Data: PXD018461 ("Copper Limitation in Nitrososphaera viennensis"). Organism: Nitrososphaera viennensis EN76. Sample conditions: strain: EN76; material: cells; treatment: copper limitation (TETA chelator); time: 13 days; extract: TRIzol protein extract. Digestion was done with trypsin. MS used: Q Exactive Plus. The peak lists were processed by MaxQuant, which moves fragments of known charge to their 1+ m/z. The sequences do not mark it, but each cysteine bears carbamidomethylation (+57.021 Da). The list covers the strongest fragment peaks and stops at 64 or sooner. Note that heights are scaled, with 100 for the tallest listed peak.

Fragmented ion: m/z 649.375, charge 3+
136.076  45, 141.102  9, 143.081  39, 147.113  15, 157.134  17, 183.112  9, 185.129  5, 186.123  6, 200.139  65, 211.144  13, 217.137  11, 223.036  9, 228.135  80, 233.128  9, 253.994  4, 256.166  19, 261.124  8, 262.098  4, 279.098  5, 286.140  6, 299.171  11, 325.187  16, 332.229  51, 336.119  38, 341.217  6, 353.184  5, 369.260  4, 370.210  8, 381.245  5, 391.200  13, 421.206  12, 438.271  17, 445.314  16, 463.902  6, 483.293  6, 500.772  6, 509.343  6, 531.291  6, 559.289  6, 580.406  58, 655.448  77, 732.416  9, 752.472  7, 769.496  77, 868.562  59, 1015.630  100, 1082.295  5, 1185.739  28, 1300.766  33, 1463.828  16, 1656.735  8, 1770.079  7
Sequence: AALNLYDGLFVNPLIGKK (almost certain, 99%)
PTMs: none | Molecular formula: C92H148N22O24 | Intensity explained: 83% | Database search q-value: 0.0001 | Measured neutral mass: 1945.103 Da
Identified fragments: 147.11 y1 +K, 332.23 y3 +GK, 445.31 y4 +I, 655.45 y6 +PL, 769.50 y7 +N, 868.56 y8 +V, 1015.63 y9 +F, 1185.74 y11 +GL, 1300.77 y12 +D, 1463.83 y13 +Y, 732.42 y13(2+), 143.08 b2 +AA, 256.17 b3 +L, 370.21 b4 +N, 483.29 b5 +L, 752.47 y7-17, 353.18 b4-17, 157.13 AL-28 internal, 185.13 AL internal, 186.12 GK internal, 200.14 LN-28 internal, 211.14 PL internal, 228.14 LN internal, 279.10 YD internal, 286.14 DGL internal, 299.17 ALN internal, 325.19 NPL internal, 336.12 YDG internal, 341.22 LNL internal, 391.20 NLY internal, 438.27 NPLI internal, 509.34 PLIGK internal, 136.08 imm(Y)